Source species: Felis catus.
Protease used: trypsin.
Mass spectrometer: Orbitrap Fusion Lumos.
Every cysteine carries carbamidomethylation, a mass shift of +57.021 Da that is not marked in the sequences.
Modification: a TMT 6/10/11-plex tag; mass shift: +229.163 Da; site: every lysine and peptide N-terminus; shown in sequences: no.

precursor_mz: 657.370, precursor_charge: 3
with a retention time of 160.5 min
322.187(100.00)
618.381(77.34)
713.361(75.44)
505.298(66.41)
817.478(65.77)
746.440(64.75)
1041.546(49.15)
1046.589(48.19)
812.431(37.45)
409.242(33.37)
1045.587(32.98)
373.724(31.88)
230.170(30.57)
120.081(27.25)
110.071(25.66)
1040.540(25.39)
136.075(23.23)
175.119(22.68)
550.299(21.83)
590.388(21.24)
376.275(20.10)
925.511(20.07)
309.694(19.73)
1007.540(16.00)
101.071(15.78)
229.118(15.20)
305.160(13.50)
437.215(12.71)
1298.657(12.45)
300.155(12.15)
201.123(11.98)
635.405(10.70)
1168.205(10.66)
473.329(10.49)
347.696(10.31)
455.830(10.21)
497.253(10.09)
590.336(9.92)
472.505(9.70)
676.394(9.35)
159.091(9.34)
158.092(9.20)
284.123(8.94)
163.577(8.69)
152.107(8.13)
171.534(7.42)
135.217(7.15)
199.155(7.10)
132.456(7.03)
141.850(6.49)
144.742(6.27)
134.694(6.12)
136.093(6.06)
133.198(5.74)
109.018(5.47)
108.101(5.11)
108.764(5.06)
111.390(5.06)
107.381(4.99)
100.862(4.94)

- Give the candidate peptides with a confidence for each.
  AFGLQAIDLVYIDFR
Match probability: 0.99
Competing matches: none found

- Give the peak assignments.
  322.187 is y2+, 618.381 is b4+, 713.361 is y5+, 505.298 is b3+, 817.478 is b6+, 746.440 is b5+, 812.431 is y6+, 1045.587 is b8+, 230.170 is tag ion, 120.081 is F immonium, 1040.540 is y8+, 136.075 is Y immonium, 175.119 is y1+, 550.299 is y4+, 590.388 is a4+, 925.511 is y7+, 101.071 is Q immonium, 229.118 is ID internal, 305.160 is y2-NH3+, 437.215 is y3+, 300.155 is AID internal, 201.123 is ID-CO internal, 158.092 is y1-NH3+